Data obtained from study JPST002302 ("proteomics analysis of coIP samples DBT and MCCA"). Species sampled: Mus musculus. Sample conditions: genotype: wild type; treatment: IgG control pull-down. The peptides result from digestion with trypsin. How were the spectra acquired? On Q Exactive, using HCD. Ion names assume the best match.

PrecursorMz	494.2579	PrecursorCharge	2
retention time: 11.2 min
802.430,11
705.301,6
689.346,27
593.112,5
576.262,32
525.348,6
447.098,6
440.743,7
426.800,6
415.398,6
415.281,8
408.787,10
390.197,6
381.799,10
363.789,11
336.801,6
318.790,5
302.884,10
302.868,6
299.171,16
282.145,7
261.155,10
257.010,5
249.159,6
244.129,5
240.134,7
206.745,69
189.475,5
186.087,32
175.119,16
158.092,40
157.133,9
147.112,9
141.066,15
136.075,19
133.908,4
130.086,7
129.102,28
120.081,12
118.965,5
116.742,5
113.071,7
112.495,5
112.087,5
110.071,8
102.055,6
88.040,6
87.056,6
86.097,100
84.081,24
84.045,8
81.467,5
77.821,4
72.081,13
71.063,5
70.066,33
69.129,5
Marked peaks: 84.045 imm. E-H2O, 84.081 imm. K-NH3, 86.097 imm. L/I, 87.056 a1, 102.055 imm. E, 129.102 y1-H2O, 130.086 y1-NH3, 147.112 y1, 158.092 a2, 186.087 b2, 244.129 y2-NH3, 261.155 y2, 282.145 b3-NH3, 299.171 b3, 390.197 y3, 576.262 y5, 689.346 y6, 802.430 y7
Putative peptide: NALLGEENK, very strong
PTMs: none; Monoisotopic mass: 986.5033 Da; Precursor error: -2.1 ppm; Explained intensity: 50%; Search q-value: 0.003; Residues whose order the peaks leave open: N1-A2, G5-E6